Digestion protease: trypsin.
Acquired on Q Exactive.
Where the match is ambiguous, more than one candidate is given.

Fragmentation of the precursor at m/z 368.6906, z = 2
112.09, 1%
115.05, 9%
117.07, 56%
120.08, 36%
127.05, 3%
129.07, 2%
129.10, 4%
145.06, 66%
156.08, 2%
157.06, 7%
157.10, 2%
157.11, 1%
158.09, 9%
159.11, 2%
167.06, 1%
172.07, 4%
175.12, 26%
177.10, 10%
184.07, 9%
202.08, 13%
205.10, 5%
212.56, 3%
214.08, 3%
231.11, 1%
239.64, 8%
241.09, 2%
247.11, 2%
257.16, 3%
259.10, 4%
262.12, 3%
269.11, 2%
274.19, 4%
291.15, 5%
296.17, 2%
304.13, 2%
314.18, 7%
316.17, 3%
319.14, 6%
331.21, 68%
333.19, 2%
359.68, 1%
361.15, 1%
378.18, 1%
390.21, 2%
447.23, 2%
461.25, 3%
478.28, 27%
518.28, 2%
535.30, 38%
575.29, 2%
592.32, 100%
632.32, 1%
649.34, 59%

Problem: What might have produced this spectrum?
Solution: SGGGFGVR
How sure: 0.99
Could also be: nothing close

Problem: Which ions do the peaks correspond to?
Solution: y1 175.12 | y2 274.19 | y3 331.21 | y4 478.28 | y4^2+ 239.64 | y5 535.30 | y6 592.32 | y7 649.34 | b2 145.06 | b3 202.08 | b4 259.10 | y1-H2O 157.11 | y1-NH3 158.09 | y2-NH3 257.16 | y3-NH3 314.18 | y4-NH3 461.25 | y5-NH3 518.28 | y6-NH3 575.29 | y7-NH3 632.32 | b2-H2O 127.05 | b3-H2O 184.07 | b4-H2O 241.09 | a2 117.07 | a4 231.11 | precursor-H2O^2+ 359.68 | internal-GG 115.05 | internal-GV-CO 129.10 | internal-GV 157.10 | internal-GGG 172.07 | internal-GF-CO 177.10 | internal-GF 205.10 | internal-GGF 262.12 | internal-GGGF 319.14 | imm. R-NH3 112.09 | imm. F 120.08

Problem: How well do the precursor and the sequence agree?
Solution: The calculated value is m/z 368.6905, and the resulting error is +0.4 ppm.

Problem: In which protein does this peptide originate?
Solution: Pyruvate carboxylase (pyc, Q9KWU4), residues 370 to 377.

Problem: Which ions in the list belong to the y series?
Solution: y1, y2, y3, y4, y5, y6 and y7.